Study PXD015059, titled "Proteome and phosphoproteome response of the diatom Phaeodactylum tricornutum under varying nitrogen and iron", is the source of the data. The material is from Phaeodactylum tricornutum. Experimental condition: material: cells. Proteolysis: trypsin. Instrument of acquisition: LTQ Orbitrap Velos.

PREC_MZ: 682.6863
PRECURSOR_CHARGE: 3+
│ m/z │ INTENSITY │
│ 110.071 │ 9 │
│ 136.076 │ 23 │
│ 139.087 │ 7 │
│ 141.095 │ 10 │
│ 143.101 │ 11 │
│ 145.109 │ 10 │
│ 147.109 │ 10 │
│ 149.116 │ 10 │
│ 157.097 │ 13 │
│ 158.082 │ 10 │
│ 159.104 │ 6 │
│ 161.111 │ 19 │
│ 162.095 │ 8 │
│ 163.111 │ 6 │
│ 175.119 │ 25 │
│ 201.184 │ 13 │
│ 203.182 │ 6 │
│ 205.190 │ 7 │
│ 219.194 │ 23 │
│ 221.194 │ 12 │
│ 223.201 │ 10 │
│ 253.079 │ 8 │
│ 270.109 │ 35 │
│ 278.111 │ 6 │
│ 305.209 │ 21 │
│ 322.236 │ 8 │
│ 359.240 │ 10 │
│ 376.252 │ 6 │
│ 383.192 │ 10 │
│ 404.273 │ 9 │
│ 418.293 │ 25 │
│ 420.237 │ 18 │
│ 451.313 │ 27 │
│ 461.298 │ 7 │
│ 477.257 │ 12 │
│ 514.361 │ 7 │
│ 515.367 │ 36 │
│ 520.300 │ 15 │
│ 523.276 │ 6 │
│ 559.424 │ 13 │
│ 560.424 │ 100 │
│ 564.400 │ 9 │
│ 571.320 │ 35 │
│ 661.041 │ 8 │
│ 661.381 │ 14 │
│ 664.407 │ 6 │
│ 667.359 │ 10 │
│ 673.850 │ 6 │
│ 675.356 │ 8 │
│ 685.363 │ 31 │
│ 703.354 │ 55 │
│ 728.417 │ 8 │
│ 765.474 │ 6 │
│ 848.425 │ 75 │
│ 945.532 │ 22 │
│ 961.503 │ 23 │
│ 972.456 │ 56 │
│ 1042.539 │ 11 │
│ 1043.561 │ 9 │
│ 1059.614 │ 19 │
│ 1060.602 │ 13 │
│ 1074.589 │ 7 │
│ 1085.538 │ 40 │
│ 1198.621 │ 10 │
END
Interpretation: [iTRAQ8plex]-DGPEPGDLIYNPDLAR, probability 0.99
Modified residues: an iTRAQ 8-plex tag on the N-terminus
Molecular formula: C83[13C]7H140N23[15N]O30
Calculated monoisotopic mass: 2045.0372 Da
Intensity explained: 45%
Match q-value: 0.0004
Protein: Gamma-glutamyltransferase (PTTT1_LOCUS51490, A0A8J9T6T2)
Protein's organism: Phaeodactylum tricornutum
Residues whose order the peaks leave open: P3-E4, P5-D7, P12-D13, L14-A15
What each peak is: 136.076 = immonium Y; 175.119 = y1; 270.109 = PGD internal; 305.209 = whole tag; 359.240 = y3; 383.192 = PGDL internal; 420.237 = b1; 477.257 = b2; 571.320 = y5; 667.359 = y6-H2O; 675.356 = a4; 685.363 = y6; 703.354 = b4; 848.425 = y7; 961.503 = y8; 972.456 = b7; 1074.589 = y9; 1085.538 = b8; 1198.621 = b9